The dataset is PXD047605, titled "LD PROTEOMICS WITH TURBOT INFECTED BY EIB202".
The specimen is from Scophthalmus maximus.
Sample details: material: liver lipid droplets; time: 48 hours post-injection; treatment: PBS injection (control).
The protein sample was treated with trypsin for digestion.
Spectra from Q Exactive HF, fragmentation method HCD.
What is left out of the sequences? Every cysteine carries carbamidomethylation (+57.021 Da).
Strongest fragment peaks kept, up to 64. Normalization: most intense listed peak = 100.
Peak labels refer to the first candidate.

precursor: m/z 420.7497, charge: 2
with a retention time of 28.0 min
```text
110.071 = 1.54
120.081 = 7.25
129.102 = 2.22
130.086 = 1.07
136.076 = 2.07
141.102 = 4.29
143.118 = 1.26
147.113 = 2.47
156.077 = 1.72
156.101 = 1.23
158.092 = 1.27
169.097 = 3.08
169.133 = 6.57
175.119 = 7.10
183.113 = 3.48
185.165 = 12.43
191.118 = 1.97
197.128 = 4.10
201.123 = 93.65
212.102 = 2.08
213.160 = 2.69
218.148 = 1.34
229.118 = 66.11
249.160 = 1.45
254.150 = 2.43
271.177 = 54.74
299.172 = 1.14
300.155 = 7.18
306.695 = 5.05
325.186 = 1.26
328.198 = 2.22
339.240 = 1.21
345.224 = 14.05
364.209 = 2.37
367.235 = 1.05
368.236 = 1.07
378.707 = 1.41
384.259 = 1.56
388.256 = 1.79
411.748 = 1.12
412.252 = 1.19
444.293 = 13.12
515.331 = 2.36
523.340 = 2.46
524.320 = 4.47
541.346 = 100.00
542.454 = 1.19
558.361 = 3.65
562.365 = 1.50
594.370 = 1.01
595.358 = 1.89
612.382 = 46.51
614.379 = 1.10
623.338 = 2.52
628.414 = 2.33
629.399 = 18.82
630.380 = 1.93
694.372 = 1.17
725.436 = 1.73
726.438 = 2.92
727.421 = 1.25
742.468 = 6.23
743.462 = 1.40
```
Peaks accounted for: y_5 at 541.346, a_2 at 201.123, b_2 at 229.118, y_5²⁺ at 271.177, y_6 at 612.382, y_3 at 345.224, y_4 at 444.293, b_3 at 300.155, y_1 at 175.119, int(PV-CO) at 169.133, y_6²⁺ at 306.695, y_5-NH3 at 524.320, int(AP-CO) at 141.102, int(PV) at 197.128, int(AP) at 169.097, int(PVG) at 254.150, y_3-NH3 at 328.198, y_6-NH3 at 595.358, y_1-NH3 at 158.092, int(APVG) at 325.186, p-H2O²⁺ at 411.748, int(PVGI) at 367.235
Peptide call: DLAPVGIR
Estimated confidence: 95%
Could also be: none in contention
Mods: none
Formula: C37H65N11O11
Calculated mass: 839.4865 Da
Explained intensity: 80%
Bonds covered: 5 of 7
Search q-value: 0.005